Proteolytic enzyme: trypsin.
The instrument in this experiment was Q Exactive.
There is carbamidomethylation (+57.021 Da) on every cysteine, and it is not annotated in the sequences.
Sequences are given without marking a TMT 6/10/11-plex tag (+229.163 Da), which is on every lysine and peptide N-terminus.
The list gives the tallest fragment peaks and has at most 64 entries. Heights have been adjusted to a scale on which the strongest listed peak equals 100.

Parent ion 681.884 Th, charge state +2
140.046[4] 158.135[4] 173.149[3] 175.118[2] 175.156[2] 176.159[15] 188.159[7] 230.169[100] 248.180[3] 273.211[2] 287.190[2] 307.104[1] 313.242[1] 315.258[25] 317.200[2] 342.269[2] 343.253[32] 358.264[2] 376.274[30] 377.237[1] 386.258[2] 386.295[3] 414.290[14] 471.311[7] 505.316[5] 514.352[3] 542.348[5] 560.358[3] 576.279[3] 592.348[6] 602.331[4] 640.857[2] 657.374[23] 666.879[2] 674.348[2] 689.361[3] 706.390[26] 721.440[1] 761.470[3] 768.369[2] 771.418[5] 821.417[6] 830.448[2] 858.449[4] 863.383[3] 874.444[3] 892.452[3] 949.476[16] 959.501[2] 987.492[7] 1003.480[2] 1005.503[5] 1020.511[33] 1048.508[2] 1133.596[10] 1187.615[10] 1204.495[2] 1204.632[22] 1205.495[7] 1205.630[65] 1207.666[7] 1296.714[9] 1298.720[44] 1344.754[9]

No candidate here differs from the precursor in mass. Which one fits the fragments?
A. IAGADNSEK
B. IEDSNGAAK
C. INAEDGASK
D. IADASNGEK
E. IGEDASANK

The answer is A, IAGADNSEK.

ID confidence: confident
Peak annotations:
  376.27 y1
  505.32 y2
  592.35 y3
  706.39 y4
  821.42 y5
  892.45 y6
  949.48 y7
  1020.51 y8
  343.25 b1
  414.29 b2
  471.31 b3
  542.35 b4
  657.37 b5
  771.42 b6
  858.45 b7
  987.49 b8
  358.26 y1-18
  689.36 y4-17
  874.44 y6-18
  1003.48 y8-17
  315.26 a1
  386.30 a2
  514.35 a4
  830.45 a7
  959.50 a8
  230.17 cleaved tag